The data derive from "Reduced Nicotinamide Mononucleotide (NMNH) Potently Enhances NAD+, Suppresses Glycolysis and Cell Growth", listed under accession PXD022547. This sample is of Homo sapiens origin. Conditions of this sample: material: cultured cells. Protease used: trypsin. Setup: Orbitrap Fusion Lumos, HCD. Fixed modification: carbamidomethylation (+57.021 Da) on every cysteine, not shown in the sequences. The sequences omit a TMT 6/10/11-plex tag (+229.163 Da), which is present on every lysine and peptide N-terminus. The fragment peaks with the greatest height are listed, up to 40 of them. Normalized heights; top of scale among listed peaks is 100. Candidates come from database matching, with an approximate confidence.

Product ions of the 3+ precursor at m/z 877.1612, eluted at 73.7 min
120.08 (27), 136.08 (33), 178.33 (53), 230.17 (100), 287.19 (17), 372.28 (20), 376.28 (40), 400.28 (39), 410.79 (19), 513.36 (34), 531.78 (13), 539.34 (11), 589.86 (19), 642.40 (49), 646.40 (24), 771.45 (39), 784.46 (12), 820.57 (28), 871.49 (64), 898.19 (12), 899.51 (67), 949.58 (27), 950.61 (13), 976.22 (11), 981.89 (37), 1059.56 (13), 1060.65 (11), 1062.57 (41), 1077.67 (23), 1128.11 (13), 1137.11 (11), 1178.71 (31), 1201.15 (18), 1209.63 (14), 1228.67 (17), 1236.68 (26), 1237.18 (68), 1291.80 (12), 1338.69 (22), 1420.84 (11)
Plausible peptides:
- GLLEEQYFELTQESKK, probability 0.99
Monoisotopic mass: 2628.4619 Da
Precursor error: -0.1 ppm
Cleavages seen: 13 of 15
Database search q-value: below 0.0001
Protein: Rho-associated protein kinase 1 (ROCK1, Q13464)
Residues the ladder does not order: Q12-E13, S14-K15
Annotation: 120.08 immonium F, 136.08 immonium Y, 230.17 whole tag, 287.19 b1, 372.28 a2, 376.28 y1, 400.28 b2, 410.79 y3^2+, 513.36 b3, 539.34 y5^2+, 589.86 y6^2+, 642.40 b4, 646.40 y7^2+, 771.45 b5, 784.46 y9^2+, 820.57 y3, 871.49 prec-NH3^3+, 899.51 b6, 1060.65 y5-NH3, 1062.57 b7, 1077.67 y5, 1178.71 y6, 1209.63 b8, 1291.80 y7, 1338.69 b9, 1420.84 y8